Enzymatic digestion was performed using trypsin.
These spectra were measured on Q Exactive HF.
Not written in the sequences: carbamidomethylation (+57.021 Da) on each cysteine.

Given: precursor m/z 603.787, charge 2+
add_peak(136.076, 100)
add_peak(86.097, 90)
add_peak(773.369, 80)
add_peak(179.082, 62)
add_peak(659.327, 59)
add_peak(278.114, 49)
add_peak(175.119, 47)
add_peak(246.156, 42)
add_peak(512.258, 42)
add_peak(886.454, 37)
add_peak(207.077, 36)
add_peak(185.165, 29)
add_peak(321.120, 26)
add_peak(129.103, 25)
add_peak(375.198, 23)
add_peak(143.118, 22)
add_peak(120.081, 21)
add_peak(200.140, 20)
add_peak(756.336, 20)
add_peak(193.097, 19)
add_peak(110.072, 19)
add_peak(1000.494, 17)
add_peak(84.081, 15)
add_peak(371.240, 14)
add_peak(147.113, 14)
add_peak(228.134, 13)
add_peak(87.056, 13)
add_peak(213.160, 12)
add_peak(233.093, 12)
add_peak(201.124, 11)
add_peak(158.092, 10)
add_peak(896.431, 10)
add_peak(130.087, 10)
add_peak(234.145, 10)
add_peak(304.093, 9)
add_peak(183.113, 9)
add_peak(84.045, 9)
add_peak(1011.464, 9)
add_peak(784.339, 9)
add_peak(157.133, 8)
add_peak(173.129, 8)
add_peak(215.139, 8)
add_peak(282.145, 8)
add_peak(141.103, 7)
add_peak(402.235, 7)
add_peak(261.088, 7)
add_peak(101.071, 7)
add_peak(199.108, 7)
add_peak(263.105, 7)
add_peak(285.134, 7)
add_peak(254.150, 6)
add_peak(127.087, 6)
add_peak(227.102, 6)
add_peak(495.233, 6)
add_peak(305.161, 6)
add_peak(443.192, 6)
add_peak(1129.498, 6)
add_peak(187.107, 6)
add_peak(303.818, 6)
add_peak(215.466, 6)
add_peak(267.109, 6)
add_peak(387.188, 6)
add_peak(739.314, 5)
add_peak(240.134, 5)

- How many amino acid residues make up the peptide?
  The peptide is 9 residues long.

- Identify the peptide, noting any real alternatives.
  [Carbamyl]-YNLNFHEAR, 90%

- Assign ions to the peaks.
  84.05 [immonium E-H2O] | 86.10 [immonium L/I] | 87.06 [immonium N] | 110.07 [immonium H] | 120.08 [immonium F] | 136.08 [immonium Y] | 158.09 [y1-NH3] | 175.12 [y1] | 179.08 [a1] | 200.14 [NL-CO internal] | 207.08 [b1] | 228.13 [NL internal] | 246.16 [y2] | 267.11 [HE internal] | 285.13 [FH internal] | 304.09 [b2-NH3] | 321.12 [b2] | 375.20 [y3] | 387.19 [y6²⁺] | 495.23 [y4-NH3] | 512.26 [y4] | 659.33 [y5] | 756.34 [y6-NH3] | 773.37 [y6] | 886.45 [y7] | 1000.49 [y8]

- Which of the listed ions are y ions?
  y1, y2, y3, y4, y5, y6, y7 and y8.

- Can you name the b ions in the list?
  b1 and b2.

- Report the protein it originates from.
  Hyaluronan and proteoglycan link protein 1 (Hapln1, Q9QUP5), residues 172 to 180.